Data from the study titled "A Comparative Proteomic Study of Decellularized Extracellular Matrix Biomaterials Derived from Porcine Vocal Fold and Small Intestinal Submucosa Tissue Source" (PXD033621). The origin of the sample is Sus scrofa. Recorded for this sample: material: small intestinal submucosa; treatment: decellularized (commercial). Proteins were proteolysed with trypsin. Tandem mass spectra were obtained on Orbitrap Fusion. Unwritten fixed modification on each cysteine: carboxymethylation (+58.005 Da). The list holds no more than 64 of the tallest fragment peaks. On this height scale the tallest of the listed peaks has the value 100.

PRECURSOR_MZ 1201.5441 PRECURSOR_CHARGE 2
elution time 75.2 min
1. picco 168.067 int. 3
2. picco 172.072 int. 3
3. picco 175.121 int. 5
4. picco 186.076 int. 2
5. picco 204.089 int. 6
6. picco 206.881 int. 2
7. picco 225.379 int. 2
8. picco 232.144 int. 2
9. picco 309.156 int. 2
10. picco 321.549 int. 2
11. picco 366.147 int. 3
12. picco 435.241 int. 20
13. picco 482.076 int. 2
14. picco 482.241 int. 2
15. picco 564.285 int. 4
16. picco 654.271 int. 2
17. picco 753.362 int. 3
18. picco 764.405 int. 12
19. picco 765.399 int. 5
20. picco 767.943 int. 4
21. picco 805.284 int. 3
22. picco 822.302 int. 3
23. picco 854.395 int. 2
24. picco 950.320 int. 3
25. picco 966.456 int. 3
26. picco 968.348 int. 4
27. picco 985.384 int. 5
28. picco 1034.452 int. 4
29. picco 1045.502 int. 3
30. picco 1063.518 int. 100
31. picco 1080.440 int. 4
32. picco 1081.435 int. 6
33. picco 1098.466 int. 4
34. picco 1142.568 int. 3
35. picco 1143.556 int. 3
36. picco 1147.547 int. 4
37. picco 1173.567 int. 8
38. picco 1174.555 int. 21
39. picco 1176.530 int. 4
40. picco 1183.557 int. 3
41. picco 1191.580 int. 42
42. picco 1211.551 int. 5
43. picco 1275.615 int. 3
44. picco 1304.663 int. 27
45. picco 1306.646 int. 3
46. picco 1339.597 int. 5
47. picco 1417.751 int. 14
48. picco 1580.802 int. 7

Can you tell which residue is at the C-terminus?
R, arginine.

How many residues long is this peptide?
21 residues in total.

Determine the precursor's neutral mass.
2401.074 Da, from (m/z − 1.00728) × 2.

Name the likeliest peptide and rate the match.
- NGGETSEM(ox)YLIQPSDSIEPYR (confident, 99%)

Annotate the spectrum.
1063.518 [y9]; 1191.580 [y10]; 1304.663 [y11]; 1174.555 [y10-NH3]; 435.241 [y3]; 1417.751 [y12]; 764.405 [y6]; 1173.567 [y10-H2O]; 1580.802 [y13]; 1081.435 [b10-NH3]; 175.121 [y1]; 1211.551 [b11]; 1339.597 [b12]; 1098.466 [b10]; 968.348 [b9-NH3]; 564.285 [y4]; 1147.547 [b11-CH4SO]; 1034.452 [b10-CH4SO]; 1080.440 [b10-H2O]; 822.302 [b8]; 966.456 [y8]; 1045.502 [y9-H2O]; 805.284 [b8-NH3]; 172.072 [b2]